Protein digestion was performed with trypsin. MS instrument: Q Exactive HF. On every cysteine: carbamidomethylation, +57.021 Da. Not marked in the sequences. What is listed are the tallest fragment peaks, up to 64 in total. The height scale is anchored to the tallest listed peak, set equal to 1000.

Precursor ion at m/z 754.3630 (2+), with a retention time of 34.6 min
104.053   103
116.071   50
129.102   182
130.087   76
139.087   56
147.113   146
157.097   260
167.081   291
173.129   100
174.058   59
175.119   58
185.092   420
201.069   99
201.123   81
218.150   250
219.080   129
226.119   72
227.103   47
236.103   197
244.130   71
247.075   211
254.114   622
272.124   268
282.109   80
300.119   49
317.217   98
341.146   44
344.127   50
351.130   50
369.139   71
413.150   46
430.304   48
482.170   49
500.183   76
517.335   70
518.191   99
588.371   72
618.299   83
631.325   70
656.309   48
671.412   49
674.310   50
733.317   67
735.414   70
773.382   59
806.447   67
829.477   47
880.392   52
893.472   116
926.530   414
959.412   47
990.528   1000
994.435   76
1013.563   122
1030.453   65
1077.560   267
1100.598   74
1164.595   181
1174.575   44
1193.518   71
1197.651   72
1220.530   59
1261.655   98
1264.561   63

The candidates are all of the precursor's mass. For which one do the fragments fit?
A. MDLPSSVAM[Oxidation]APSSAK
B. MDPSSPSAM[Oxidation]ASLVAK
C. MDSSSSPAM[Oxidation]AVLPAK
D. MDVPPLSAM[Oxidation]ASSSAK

(B)
In terms of matched b and y ions, the counts are 5 for A, 17 for B, 6 for C and 5 for D.

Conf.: very strong
Matched peaks:
m/z 104.053: imm M
m/z 129.102: y1-H2O
m/z 130.087: y1-NH3
m/z 147.113: y1
m/z 157.097: int. PS-CO
m/z 167.081: int. PS-H2O
m/z 185.092: int. PS
m/z 201.123: y2-NH3
m/z 218.150: y2
m/z 219.080: a2
m/z 247.075: b2
m/z 254.114: int. PSS-H2O
m/z 272.124: int. PSS
m/z 282.109: int. DPS-H2O
m/z 300.119: int. DPS
m/z 317.217: y3
m/z 344.127: b3
m/z 413.150: b4-H2O
m/z 430.304: y4
m/z 500.183: b5-H2O
m/z 517.335: y5
m/z 518.191: b5
m/z 588.371: y6
m/z 631.325: y13^2
m/z 671.412: y7-CH4SO
m/z 735.414: y7
m/z 806.447: y8
m/z 829.477: y9-CH4SO
m/z 893.472: y9
m/z 926.530: y10-CH4SO
m/z 990.528: y10
m/z 1013.563: y11-CH4SO
m/z 1077.560: y11
m/z 1100.598: y12-CH4SO
m/z 1164.595: y12
m/z 1197.651: y13-CH4SO
m/z 1261.655: y13